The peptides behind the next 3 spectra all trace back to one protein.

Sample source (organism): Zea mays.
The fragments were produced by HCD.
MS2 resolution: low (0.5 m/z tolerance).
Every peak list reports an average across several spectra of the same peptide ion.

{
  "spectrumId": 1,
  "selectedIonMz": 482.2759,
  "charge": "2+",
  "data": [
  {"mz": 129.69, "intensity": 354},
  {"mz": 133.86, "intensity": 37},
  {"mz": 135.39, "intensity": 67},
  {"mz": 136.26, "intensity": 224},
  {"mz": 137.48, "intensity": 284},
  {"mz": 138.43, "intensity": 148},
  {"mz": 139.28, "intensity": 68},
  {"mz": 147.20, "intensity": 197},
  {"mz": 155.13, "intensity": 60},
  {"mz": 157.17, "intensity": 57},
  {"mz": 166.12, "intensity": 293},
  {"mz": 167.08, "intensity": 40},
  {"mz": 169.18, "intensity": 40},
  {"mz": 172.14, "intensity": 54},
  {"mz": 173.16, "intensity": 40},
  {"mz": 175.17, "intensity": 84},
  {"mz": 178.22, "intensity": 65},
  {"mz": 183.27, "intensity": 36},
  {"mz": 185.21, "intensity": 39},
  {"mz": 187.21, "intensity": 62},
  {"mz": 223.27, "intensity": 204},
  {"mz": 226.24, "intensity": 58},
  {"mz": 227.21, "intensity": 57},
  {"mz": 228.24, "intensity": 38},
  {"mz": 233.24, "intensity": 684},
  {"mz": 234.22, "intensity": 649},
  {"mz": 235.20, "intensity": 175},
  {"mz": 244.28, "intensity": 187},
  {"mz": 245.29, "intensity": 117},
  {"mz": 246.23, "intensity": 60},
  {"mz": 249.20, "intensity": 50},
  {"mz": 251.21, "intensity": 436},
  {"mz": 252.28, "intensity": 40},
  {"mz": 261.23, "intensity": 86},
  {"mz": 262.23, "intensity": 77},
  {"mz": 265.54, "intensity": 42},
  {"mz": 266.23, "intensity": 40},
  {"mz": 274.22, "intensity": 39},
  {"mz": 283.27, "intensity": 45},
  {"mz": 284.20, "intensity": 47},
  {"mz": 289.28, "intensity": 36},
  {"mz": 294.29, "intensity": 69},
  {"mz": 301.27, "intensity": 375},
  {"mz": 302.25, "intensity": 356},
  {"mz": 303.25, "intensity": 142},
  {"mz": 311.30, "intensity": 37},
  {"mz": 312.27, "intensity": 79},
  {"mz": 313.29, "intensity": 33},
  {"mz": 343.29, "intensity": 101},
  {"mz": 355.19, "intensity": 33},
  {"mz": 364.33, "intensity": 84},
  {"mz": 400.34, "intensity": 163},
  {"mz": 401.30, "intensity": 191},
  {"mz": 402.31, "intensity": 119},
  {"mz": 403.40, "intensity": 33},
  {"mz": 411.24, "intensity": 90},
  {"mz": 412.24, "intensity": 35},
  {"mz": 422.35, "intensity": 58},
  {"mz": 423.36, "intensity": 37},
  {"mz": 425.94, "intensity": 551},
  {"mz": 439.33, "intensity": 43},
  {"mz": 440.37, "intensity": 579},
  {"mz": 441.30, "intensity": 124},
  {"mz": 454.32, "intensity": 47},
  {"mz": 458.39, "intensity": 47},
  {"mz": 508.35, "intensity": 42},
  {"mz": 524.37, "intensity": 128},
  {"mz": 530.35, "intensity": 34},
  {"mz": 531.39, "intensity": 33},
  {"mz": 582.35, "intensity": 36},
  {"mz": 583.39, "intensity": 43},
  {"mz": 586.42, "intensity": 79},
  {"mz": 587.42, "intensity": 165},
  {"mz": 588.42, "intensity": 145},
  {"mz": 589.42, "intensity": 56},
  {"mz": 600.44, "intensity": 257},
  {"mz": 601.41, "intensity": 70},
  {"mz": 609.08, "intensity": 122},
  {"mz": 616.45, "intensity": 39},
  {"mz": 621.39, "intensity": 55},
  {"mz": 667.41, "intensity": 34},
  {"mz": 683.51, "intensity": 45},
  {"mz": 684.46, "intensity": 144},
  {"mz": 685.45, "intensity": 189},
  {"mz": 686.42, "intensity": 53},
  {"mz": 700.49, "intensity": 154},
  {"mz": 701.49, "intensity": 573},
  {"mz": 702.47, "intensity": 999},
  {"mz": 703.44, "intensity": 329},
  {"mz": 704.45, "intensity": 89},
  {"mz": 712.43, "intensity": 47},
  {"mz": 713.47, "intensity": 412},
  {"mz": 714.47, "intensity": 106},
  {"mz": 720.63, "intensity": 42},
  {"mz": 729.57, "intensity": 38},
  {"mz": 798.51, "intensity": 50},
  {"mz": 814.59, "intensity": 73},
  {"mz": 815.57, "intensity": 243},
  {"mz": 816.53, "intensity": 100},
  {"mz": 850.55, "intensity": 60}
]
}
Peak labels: 233.24: b2-18, 440.37: y4, 425.94: y7(2+), 251.21: b2, 713.47: y6, 600.44: y5, 223.27: a2, 147.20: y1, 700.49: b6-18, 524.37: b4, 441.30: y4+i, 714.47: y6+i, 343.29: y3, 364.33: b3, 601.41: y5+i, 850.55: y7, 246.23: y2, 621.39: b5, 583.39: y5-17
Match: IHIC(cam)PPVK, 0.99

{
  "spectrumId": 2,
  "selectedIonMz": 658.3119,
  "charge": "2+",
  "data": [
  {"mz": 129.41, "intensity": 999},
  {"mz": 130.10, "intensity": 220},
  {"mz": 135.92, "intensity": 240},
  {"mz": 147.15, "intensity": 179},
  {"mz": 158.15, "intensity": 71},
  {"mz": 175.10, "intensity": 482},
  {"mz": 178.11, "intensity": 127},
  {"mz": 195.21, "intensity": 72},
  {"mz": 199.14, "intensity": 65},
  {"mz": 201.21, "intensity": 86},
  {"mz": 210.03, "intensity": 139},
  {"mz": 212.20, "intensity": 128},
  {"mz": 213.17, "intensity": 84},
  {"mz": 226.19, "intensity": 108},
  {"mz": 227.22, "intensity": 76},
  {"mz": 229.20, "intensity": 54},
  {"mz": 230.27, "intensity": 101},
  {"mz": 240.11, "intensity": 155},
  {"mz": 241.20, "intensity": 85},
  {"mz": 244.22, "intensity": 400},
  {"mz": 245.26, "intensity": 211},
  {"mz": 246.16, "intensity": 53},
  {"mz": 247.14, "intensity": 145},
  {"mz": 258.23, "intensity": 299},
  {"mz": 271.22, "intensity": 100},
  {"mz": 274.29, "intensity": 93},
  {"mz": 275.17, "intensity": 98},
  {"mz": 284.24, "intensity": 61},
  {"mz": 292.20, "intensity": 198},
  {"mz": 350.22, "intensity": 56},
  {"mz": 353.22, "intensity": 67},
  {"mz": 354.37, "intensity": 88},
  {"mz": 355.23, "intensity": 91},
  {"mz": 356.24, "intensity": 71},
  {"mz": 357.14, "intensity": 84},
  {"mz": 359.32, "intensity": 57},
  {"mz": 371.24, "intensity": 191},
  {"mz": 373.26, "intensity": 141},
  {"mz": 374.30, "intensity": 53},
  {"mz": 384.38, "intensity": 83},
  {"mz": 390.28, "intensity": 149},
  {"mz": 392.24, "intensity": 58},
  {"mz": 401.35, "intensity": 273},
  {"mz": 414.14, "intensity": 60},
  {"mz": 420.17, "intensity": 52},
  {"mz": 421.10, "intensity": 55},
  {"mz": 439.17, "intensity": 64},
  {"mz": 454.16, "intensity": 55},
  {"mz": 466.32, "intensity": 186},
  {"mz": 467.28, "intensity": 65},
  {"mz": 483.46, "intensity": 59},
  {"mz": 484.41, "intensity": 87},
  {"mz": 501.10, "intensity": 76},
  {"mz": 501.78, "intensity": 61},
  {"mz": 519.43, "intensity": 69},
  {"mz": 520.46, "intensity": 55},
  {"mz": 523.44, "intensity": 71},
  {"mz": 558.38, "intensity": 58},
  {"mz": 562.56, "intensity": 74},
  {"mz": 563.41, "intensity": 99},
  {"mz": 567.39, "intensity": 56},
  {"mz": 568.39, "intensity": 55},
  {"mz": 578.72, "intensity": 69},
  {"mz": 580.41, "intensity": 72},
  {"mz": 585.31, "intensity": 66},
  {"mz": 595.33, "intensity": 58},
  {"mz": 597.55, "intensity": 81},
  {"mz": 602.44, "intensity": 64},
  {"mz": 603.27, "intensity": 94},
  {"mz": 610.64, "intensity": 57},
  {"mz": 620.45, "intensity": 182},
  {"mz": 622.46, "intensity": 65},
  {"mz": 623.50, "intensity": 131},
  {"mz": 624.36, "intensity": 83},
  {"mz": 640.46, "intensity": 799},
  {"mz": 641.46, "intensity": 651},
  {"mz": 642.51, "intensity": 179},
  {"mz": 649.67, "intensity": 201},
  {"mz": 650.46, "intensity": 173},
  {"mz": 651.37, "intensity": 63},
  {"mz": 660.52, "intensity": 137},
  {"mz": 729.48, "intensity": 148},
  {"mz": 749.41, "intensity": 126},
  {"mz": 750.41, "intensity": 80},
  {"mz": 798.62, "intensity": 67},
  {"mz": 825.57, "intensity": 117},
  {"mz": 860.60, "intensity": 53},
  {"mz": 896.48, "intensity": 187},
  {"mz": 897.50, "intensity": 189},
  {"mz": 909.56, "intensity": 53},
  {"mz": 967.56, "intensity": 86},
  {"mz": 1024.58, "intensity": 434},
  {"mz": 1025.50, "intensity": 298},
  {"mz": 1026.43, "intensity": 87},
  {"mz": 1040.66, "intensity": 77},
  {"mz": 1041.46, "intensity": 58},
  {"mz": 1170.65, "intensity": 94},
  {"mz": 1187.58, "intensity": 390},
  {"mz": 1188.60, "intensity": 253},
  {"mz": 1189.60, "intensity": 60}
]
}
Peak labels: 1024.58: y9, 1187.58: y10, 258.23: y2-18, 1025.50: y9+i, 1188.60: y10+i, 130.10: y1-17, 292.20: b2, 896.48: y7, 620.45: y5, 147.15: y1, 390.28: y3, 373.26: y3-17, 749.41: y6, 275.17: b2-17, 274.29: b2-18, 484.41: y8(2+), 967.56: y8, 750.41: y6+i, 1040.66: b9, 519.43: y4, 1041.46: b9+i, 392.24: a4, 567.39: b5, 909.56: b8-17, 420.17: b4
Match: KYGAFETENEK, 0.99

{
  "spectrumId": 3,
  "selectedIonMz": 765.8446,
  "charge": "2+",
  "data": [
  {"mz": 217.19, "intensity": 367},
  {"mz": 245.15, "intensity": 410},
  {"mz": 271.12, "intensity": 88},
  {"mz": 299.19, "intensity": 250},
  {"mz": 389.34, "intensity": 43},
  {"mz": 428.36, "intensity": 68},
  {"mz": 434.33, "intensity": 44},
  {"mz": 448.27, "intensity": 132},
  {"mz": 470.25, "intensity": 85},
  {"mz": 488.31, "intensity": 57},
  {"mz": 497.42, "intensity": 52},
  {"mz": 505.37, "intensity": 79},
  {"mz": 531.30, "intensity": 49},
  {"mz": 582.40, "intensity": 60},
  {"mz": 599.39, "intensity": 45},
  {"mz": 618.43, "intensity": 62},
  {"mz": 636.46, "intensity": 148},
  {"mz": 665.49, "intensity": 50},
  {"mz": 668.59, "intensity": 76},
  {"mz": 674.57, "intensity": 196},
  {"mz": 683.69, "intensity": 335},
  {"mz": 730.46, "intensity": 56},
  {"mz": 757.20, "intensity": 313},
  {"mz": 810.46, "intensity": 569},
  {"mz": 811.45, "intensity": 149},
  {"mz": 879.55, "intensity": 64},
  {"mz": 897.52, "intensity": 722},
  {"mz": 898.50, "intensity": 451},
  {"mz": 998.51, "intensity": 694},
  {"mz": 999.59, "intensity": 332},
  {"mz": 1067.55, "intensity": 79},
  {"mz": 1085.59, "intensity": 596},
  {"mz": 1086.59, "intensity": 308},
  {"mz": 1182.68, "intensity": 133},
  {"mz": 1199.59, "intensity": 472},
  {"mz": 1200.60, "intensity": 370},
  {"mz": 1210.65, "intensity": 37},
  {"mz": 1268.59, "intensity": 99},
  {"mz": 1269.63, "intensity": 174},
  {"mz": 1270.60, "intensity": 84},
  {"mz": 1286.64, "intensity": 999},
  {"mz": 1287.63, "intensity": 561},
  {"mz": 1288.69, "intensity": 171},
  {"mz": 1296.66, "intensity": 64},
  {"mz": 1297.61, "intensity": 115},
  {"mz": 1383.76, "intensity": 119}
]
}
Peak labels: 1286.64: y12, 897.52: y8, 998.51: y9, 1085.59: y10, 810.46: y7, 1287.63: y12+i, 1199.59: y11, 898.50: y8+i, 245.15: b2, 1200.60: y11+i, 217.19: a2, 999.59: y9+i, 757.20: parent-18(2+), 1086.59: y10+i, 1269.63: b12, 811.45: y7+i, 636.46: y5, 1182.68: y11-17, 448.27: y3, 1383.76: y13, 1268.59: y12-18, 1270.60: b12+i, 1067.55: y10-18, 505.37: a5, 428.36: b4-18, 879.55: y8-18, 618.43: y5-18, 531.30: y4-18
Match: FPSNSTSSSSTWSR, 0.99

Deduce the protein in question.
Eukaryotic translation initiation factor 3 subunit A (TIF3A1, Q9XHR2).

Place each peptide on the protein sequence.
KYGAFETENEK (336-346), IHICPPVK (532-539), FPSNSTSSSSTWSR (946-959).

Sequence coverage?
Sequence coverage is 3% (33 of 962 residues).